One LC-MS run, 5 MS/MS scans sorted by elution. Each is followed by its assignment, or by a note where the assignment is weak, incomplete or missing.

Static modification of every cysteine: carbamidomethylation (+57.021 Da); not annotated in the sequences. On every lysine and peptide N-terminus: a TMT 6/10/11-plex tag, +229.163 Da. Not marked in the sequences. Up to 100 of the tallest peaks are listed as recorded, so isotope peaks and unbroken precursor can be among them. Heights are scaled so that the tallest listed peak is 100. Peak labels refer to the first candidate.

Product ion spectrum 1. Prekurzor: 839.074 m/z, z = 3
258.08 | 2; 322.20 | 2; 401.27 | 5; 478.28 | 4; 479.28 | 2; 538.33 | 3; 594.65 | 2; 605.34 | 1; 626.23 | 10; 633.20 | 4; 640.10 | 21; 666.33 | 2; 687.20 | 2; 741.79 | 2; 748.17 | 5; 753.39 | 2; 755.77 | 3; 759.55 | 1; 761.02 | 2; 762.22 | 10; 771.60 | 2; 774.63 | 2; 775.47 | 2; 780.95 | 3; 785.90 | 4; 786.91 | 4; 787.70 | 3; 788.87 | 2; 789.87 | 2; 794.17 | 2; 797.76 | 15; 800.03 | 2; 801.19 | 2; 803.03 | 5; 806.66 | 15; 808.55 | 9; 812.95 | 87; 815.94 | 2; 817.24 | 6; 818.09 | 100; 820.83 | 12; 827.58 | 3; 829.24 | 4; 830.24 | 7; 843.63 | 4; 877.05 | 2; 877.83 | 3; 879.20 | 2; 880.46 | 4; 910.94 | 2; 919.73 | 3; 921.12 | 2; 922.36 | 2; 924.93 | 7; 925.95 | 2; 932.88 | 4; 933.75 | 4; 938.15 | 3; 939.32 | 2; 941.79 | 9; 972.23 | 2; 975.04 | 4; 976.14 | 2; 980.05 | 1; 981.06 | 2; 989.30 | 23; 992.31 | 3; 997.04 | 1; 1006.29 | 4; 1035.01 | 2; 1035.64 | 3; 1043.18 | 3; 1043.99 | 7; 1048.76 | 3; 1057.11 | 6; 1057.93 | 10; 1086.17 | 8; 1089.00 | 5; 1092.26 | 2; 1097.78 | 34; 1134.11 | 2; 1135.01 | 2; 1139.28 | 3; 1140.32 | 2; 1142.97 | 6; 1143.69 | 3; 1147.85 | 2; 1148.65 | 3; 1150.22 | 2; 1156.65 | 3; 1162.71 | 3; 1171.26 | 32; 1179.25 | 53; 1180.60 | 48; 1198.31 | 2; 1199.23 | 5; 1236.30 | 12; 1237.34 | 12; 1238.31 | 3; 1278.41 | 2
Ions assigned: {"401.27": "y3", "538.33": "y4", "666.33": "y5", "992.31": "y7", "1236.30": "y9", "797.76": "y10 2+", "941.79": "y12 2+", "1086.17": "y14 2+", "633.20": "b3", "640.10": "b6 2+", "762.22": "b8 2+", "843.63": "b9 2+", "924.93": "b10 2+", "989.30": "b11 2+", "1057.93": "b12 2+"}
Likeliest peptide: NCEQCKPFYYQHPER at M+1 - 95%
Cleavages seen: 9 of 14; Organism: Homo sapiens

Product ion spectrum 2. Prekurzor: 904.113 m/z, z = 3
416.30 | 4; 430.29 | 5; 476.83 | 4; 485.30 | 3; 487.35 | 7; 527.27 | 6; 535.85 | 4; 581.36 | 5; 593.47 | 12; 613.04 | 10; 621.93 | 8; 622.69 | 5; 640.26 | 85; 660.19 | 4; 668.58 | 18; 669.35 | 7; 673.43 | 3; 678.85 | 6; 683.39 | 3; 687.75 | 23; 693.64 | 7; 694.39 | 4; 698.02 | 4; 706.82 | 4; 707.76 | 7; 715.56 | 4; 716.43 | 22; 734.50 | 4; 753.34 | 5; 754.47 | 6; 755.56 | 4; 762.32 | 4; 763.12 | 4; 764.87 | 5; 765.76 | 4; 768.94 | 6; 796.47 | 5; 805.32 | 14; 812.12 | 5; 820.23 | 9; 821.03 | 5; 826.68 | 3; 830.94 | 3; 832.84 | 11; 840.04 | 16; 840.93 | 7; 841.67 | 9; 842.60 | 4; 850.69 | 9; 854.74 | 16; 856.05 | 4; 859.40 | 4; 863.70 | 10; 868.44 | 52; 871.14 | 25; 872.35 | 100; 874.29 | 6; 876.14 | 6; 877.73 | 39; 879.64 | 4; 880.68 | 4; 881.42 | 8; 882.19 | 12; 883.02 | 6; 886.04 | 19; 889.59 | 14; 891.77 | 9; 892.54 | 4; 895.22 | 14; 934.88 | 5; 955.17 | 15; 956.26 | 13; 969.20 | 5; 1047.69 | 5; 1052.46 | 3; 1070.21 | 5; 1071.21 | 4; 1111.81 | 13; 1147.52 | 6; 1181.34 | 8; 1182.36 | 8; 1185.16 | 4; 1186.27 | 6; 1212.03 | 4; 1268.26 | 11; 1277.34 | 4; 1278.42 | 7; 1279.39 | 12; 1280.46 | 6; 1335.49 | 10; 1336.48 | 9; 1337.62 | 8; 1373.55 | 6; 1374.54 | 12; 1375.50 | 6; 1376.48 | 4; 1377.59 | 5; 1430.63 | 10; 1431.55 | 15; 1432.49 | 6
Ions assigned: {"955.17": "y9", "1181.34": "y11", "1278.42": "y12", "640.26": "y12 2+", "1335.49": "y13", "668.58": "y13 2+", "762.32": "y15 2+", "820.23": "y16 2+", "840.04": "b6", "1070.21": "b8", "593.47": "b9 2+", "621.93": "b10 2+", "1373.55": "b11", "1430.63": "b12", "877.73": "b15 2+", "1111.81": "b20 2+", "868.44": "b15-H2O 2+", "840.93": "b6 M+1", "1336.48": "y13 M+1"}
Likeliest peptide: TIHTASETN[+0.9840]GMGPPEGGPQEAQLR at M+2 - 90%
Cleavages seen: 9 of 23; Organism: Homo sapiens

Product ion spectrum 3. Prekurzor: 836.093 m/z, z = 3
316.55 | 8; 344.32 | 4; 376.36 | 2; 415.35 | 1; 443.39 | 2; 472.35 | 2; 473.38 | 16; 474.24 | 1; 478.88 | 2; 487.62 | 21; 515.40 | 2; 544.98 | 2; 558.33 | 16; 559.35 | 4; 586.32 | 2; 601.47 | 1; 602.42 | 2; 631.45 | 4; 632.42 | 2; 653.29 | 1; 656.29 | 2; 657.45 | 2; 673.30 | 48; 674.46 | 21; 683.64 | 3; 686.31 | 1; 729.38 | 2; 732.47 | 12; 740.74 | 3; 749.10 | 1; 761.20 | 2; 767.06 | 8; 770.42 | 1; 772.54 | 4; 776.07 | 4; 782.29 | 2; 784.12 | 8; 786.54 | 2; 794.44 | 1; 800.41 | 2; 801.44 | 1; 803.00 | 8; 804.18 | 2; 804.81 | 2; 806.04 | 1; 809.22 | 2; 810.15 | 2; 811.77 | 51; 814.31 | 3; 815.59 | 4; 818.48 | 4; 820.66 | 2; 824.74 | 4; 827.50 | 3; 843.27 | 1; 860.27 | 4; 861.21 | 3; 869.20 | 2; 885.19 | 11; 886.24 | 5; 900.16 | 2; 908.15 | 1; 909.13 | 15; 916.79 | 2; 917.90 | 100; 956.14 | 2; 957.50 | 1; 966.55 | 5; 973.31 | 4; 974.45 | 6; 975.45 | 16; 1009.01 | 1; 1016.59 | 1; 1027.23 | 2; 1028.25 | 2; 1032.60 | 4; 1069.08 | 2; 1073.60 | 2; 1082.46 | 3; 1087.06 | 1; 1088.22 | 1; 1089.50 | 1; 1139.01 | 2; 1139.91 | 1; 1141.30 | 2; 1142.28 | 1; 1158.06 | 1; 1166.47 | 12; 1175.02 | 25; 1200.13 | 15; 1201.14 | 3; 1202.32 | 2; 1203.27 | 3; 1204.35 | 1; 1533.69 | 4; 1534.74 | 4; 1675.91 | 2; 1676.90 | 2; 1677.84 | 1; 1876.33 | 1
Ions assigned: {"631.45": "y3", "487.62": "y6 2+", "776.07": "y11 2+", "811.77": "y12 2+", "869.20": "y13 2+", "917.90": "y14 2+", "975.45": "y15 2+", "1032.60": "y16 2+", "1082.46": "y17 2+", "344.32": "b1", "558.33": "b3", "673.30": "b4", "1533.69": "b12", "1166.47": "b17 2+", "656.29": "b4-NH3", "767.06": "y11-H2O 2+ or b12 2+", "559.35": "b3 M+1", "632.42": "y3 M+1", "674.46": "b4 M+1", "1534.74": "b12 M+1"}
Likeliest peptide: NVDDPDAANYNDINDVKR - 99%
Cleavages seen: 10 of 17; Organism: Homo sapiens; Peptide ends: one end was not made by the enzyme

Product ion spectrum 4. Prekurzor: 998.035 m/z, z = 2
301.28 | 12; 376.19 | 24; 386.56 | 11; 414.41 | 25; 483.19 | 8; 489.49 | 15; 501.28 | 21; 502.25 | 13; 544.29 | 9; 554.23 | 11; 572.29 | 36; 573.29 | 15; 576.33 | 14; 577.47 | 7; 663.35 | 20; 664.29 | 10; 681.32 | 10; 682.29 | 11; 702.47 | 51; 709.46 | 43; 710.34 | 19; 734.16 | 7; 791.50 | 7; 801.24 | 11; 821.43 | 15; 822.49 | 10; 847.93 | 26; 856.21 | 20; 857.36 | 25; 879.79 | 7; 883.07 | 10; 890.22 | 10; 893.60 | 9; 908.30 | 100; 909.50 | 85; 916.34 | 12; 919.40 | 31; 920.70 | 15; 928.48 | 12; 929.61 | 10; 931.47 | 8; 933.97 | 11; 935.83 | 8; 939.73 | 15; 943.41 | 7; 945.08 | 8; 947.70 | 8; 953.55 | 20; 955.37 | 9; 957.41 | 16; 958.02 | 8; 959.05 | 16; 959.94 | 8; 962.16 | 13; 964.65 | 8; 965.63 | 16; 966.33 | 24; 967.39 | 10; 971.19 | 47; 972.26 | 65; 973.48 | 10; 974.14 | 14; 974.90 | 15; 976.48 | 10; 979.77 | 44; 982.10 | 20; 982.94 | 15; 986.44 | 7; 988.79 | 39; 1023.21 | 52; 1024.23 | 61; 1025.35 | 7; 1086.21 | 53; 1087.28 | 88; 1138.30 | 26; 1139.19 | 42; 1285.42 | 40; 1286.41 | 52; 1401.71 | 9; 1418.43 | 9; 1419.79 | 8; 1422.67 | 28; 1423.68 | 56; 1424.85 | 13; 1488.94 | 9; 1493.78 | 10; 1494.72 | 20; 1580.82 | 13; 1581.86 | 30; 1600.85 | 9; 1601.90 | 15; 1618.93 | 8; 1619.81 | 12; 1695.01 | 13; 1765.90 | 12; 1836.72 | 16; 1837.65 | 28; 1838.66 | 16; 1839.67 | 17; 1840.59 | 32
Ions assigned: {"376.19": "y1", "576.33": "y3", "663.35": "y4", "734.16": "y5", "821.43": "y6", "908.30": "y7", "1023.21": "y8", "1138.30": "y9", "1285.42": "y10", "1422.67": "y11", "1493.78": "y12", "501.28": "b3", "572.29": "b4", "856.21": "b6", "971.19": "b7", "1086.21": "b8", "1418.43": "b12", "890.22": "y7-H2O", "483.19": "b3-H2O", "554.23": "b4-H2O", "681.32": "a5", "943.41": "a7", "988.79": "precursor-H2O 2+", "573.29": "b4 M+1", "664.29": "y4 M+1"}
Likeliest peptide: AISAHFDDSSASSLK at M+1 - 99%
Cleavages seen: 11 of 14; Organism: Homo sapiens

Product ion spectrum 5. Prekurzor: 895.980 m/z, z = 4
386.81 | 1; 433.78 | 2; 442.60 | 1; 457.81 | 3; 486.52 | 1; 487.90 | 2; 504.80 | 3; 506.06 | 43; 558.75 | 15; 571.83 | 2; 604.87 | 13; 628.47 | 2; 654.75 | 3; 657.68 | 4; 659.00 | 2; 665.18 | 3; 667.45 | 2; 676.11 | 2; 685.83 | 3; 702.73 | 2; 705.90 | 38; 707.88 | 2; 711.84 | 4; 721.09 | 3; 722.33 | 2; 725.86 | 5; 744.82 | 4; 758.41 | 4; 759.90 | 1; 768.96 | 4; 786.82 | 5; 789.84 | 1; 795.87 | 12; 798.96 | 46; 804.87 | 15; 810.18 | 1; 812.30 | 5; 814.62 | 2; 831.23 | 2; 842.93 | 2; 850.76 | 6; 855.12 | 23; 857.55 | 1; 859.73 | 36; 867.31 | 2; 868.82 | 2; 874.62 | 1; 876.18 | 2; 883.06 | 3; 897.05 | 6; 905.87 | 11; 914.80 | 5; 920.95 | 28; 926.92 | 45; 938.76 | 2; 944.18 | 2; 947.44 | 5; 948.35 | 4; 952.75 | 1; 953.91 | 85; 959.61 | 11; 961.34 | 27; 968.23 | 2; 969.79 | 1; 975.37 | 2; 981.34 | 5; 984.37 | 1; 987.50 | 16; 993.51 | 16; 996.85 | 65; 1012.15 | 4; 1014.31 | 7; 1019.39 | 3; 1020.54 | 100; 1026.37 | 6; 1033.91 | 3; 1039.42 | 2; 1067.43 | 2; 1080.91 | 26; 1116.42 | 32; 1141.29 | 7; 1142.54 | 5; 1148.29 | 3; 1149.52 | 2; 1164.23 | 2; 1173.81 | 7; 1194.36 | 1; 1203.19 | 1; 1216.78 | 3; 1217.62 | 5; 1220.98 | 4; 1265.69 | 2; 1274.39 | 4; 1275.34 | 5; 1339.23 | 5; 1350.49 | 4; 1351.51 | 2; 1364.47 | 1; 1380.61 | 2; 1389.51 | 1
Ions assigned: {"604.87": "y3", "705.90": "y4", "804.87": "y5", "905.87": "y6", "1033.91": "y7", "831.23": "y14 2+", "654.75": "b5", "725.86": "b6", "961.34": "b15 2+", "996.85": "b16 2+", "1080.91": "b18 2+", "1116.42": "b19 2+", "1217.62": "b21 2+", "795.87": "y13 2+ or b7-NH3"}
Likeliest peptide: AQGPAASAEEPKPVEAPAAN[+0.9840]SDQTVTVKE - 55%; AQGPAASAEEPKPVEAPAANSDQ[+0.9840]TVTVKE - 5%

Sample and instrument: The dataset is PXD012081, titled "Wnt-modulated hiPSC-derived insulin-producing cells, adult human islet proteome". Source species: Homo sapiens. Sample conditions: run type: fraction series; material: hiPSC-derived pancreatic endocrine cells and adult pancreatic islets (mixed in TMT pool); extract: basic pH reversed-phase peptide fraction. The enzyme used for digestion was trypsin. The spectra come from Orbitrap Fusion, and fragmentation was by CID. Fragment tolerance: 0.5 m/z.